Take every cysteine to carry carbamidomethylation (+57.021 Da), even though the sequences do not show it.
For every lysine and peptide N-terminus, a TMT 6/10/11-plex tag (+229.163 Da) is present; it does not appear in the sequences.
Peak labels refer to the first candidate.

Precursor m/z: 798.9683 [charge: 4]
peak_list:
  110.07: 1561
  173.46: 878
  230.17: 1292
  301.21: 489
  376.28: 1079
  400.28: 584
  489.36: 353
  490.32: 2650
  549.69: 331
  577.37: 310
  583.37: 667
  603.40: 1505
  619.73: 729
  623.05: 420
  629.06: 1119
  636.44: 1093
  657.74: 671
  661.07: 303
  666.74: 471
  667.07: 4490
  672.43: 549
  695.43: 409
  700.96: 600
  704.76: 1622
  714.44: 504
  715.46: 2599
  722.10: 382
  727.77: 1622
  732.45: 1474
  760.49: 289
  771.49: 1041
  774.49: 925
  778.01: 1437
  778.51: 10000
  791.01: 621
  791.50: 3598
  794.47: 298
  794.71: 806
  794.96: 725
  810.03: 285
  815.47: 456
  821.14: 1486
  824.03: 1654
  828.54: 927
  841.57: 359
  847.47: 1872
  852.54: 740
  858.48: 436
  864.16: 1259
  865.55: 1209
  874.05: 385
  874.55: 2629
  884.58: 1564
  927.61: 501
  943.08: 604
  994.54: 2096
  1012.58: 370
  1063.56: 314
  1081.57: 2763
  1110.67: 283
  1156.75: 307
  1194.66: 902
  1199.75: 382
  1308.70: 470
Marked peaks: y1 at 376.28; y2 at 490.32; y3 at 603.40; y4 at 732.45; y5 at 847.47; y6 at 994.54; y7 at 1081.57; y8 at 1194.66; y9 at 1308.70; b5^2 at 636.44; b6^2 at 700.96; b7^2 at 774.49; b8^2 at 824.03; b8^3 at 549.69; b9^2 at 874.55; b9^3 at 583.37; b10^2 at 943.08; b10^3 at 629.06; b11^3 at 667.07; b12^3 at 704.76; b15^3 at 821.14; b16^3 at 864.16; y7-H2O at 1063.56; b9-H2O^2 at 865.55; precursor-H2O^4 at 794.47; precursor-NH3^4 at 794.71; imm. H at 110.07; tag ion at 230.17; precursor-NH3^4 isotope at 794.96
Suggested sequence: KIKVDEFVTHNLSFDEINK [99%]
Formula: C135[13C]16H242N30[15N]4O40
Precursor error: +2.4 ppm
Share of listed intensity explained: 53%
From protein: Alcohol dehydrogenase class-3 (ADH5, P11766)
Residues: 339-357
Organism: Homo sapiens
Precursor neutral mass: 3191.844 Da
Order not fixed by the main ion series: K1-D5

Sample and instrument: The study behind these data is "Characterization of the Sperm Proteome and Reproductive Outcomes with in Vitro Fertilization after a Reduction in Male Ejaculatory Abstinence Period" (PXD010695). The sample was sourced from Homo sapiens. Recorded for this sample: material: sperm from semen; clinical group: normal. Digest: trypsin. MS instrument: Orbitrap Fusion | fragmentation: HCD.